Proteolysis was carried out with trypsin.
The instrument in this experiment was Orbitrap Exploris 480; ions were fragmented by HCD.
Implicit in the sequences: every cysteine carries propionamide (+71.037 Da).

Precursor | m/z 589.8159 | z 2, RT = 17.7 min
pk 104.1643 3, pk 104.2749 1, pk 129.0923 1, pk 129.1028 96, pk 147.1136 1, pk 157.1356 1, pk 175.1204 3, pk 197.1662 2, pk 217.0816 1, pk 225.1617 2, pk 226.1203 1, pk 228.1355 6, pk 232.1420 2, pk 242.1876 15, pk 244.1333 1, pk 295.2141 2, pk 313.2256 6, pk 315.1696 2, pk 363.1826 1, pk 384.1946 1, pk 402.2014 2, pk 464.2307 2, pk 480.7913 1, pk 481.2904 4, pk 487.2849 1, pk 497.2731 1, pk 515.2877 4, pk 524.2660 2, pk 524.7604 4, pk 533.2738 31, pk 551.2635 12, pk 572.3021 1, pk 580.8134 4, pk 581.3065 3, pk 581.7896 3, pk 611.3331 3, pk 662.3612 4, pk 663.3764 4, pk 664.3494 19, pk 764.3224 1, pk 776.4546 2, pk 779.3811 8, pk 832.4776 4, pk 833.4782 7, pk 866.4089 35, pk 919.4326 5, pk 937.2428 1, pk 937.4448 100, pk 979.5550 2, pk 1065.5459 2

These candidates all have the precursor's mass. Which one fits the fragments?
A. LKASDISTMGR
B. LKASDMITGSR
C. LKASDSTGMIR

Result: A, LKASDISTMGR. Number of matched b and y ions: 14 for A, 10 for B and 10 for C.

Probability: 99%
Peak labels: 937.4448 -> y9, 866.4089 -> y8, 533.2738 -> y10^2, 664.3494 -> y6, 242.1876 -> b2, 551.2635 -> y5, 779.3811 -> y7, 313.2256 -> b3, 919.4326 -> y9-H2O, 524.7604 -> y10-NH3^2, 515.2877 -> b5, 580.8134 -> parent-H2O^2, 581.3065 -> parent-NH3^2, 175.1204 -> y1, 524.2660 -> y10-H2O^2, 402.2014 -> int(KASD), 225.1617 -> b2-NH3, 1065.5459 -> y10, 295.2141 -> b3-H2O, 464.2307 -> y4, 232.1420 -> y2, 363.1826 -> y3, 497.2731 -> b5-H2O